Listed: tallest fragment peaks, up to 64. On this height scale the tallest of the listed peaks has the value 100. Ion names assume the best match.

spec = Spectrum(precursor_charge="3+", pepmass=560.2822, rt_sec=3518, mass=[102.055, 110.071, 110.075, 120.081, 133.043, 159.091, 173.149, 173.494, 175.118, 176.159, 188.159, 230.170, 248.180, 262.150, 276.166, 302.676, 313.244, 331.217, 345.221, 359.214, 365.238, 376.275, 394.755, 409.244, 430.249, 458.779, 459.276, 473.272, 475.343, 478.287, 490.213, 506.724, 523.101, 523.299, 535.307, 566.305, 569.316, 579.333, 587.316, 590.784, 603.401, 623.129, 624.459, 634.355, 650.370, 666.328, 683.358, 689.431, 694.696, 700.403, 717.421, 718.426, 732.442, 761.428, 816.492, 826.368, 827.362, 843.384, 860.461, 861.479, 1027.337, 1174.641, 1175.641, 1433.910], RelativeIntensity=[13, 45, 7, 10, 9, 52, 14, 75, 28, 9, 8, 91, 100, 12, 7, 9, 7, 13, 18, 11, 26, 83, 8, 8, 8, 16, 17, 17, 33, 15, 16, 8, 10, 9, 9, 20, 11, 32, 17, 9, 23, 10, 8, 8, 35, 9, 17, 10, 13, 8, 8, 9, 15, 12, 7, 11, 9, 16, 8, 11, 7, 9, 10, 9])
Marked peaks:
175.118 y1 +R
569.316 y4 +SH[Carbamidomethyl]L
683.358 y5 +N
843.384 y6 +C[Carbamidomethyl]
331.217 b1 +[TMT6plex]-T
478.287 b2 +F
579.333 b3 +T
650.370 b4 +A
666.328 y5-NH3
826.368 y6-NH3
506.724 y7-NH3++
110.071 immonium H
120.081 immonium F
133.043 immonium C(cam)
159.091 immonium W
230.170 whole tag
Match: [TMT6plex]-TFTAWC[Carbamidomethyl]NSH[Carbamidomethyl]LR, toss-up, 60%
Neutral mass: 1677.825 Da

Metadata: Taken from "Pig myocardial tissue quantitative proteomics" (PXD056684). The analysed material came from Sus scrofa domesticus. Sample details: strain: Large White; material: myocardial tissue. The enzyme used for digestion was trypsin. The mass spectrometer used was Orbitrap Fusion, with HCD as the fragmentation method.